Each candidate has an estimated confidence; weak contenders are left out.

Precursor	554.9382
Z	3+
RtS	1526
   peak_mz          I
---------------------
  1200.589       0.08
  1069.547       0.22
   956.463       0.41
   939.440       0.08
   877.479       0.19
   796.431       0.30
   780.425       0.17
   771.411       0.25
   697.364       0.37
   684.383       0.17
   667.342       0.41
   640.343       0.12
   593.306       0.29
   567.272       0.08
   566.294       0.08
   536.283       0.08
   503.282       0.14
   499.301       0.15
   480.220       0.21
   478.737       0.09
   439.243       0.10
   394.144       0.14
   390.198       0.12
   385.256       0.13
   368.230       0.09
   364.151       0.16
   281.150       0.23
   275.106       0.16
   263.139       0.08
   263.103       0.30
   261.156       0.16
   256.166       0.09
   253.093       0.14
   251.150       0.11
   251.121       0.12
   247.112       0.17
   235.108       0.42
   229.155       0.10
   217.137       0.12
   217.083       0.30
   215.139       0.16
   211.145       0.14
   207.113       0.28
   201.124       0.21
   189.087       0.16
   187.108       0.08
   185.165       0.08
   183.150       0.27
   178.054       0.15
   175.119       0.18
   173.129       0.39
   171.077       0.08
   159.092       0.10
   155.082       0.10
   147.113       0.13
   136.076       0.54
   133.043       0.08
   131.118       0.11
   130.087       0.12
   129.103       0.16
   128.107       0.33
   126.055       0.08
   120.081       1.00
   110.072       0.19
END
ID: VTDFMLC(+57.02)VGHLEGGK (99%)
Modifications: carbamidomethylation on C7
Monoisotopic mass: 1661.7905 Da
Error: +1.3 ppm
Bond coverage: 11 of 14
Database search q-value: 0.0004
Protein match: Kallikrein-1 (KLK1, P06870)
Protein's organism: Homo sapiens
Precursor neutral mass: 1661.793 Da
Identified fragments:
* 147.113 = y1
* 261.156 = y3
* 390.198 = y4
* 503.282 = y5
* 640.343 = y6
* 697.364 = y7
* 796.431 = y8
* 956.463 = y9
* 478.737 = y9^2
* 1069.547 = y10
* 1200.589 = y11
* 201.124 = b2
* 129.103 = y1-H2O
* 130.087 = y1-NH3
* 187.108 = y2-NH3
* 939.440 = y9-NH3
* 173.129 = a2
* 364.151 = int TDF
* 394.144 = int DFM
* 110.072 = H immonium
* 120.081 = F immonium
* 133.043 = C(cam) immonium

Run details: The analysed material came from Homo sapiens. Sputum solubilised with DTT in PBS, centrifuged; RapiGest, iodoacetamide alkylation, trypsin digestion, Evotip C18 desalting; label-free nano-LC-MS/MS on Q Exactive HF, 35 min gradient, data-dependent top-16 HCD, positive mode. Conditions of this sample: material: sputum. Cleaved with trypsin. The mass spectrometer used for acquisition was Q Exactive HF.